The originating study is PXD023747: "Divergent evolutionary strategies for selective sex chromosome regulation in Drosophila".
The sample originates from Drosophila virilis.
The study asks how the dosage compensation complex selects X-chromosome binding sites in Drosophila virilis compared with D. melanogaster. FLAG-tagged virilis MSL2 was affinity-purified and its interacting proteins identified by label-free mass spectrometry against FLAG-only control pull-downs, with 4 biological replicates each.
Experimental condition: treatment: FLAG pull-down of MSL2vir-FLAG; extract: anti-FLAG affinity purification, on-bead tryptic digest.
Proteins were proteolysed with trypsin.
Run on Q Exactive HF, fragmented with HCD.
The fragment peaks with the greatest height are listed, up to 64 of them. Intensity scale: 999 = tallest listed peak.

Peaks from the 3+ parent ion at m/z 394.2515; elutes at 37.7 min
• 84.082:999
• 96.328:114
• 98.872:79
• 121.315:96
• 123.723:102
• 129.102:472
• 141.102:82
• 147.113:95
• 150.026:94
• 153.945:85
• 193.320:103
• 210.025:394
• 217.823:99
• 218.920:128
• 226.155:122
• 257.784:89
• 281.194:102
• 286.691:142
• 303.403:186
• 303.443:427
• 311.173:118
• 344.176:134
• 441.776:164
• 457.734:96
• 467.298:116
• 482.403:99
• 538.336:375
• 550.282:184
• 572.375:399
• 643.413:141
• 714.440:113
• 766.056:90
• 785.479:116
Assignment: KAVPAAAPKVTK (high)
Mods: none
Formula: C54H97N15O14
Error: -1.1 ppm
Matched intensity: 56%
Neutral mass: 1179.733 Da
Residues the ladder does not order: K1-V3, P8-T11
Marked peaks: 84.082 imm. K-NH3 | 129.102 y1-H2O | 572.375 y5 | 538.336 b6 | 441.776 y9++ | 286.691 y5++ | 643.413 y6 | 311.173 int PAAA | 467.298 b5 | 785.479 y8 | 714.440 y7 | 281.194 b3-H2O | 147.113 y1 | 141.102 b3-H2O++